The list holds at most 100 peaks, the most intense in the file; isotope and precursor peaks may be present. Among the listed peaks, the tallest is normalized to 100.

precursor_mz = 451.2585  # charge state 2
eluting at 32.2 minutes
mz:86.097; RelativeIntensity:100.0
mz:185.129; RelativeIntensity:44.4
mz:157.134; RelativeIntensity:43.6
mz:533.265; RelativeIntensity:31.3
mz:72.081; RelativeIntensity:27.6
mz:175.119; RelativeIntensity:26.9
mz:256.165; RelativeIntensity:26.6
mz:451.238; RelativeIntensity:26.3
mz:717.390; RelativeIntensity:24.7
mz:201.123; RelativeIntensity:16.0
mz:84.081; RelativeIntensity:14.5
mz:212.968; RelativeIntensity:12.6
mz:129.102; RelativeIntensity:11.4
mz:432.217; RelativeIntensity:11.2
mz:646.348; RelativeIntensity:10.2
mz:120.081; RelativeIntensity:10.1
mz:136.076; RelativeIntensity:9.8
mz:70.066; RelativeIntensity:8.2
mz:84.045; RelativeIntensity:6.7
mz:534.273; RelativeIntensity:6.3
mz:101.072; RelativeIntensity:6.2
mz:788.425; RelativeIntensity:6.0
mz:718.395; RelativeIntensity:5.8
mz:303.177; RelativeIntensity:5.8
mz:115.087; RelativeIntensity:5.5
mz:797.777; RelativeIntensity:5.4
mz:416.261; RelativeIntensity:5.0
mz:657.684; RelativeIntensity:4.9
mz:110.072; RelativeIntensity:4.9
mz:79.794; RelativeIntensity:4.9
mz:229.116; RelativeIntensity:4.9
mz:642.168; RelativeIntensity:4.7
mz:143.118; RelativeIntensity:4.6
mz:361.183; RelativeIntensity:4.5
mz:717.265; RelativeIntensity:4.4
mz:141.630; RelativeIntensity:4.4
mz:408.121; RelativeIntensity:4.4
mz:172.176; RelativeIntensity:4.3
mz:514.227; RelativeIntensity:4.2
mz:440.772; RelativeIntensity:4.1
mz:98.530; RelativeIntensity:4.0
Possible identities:
* LAALTAADR (0.99)
Mods: none
Theoretical neutral mass: 900.5029 Da
Error: -0.5 ppm
Matched intensity: 59%
Bonds covered: 7 of 8
Protein's organism: Bos taurus
Precursor neutral mass: 900.502 Da
Fragment annotation: 175.119 (y1) | 361.183 (y3) | 432.217 (y4) | 533.265 (y5) | 646.348 (y6) | 717.390 (y7) | 788.425 (y8) | 185.129 (b2) | 256.165 (b3) | 157.134 (a2) | 86.097 (Imm-L/I) | 718.395 (y7 isotope)

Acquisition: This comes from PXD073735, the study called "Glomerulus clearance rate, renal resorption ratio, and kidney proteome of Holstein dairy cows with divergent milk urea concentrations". Biological source: Bos taurus. The enzyme used for digestion was trypsin. Spectra from Q Exactive HF.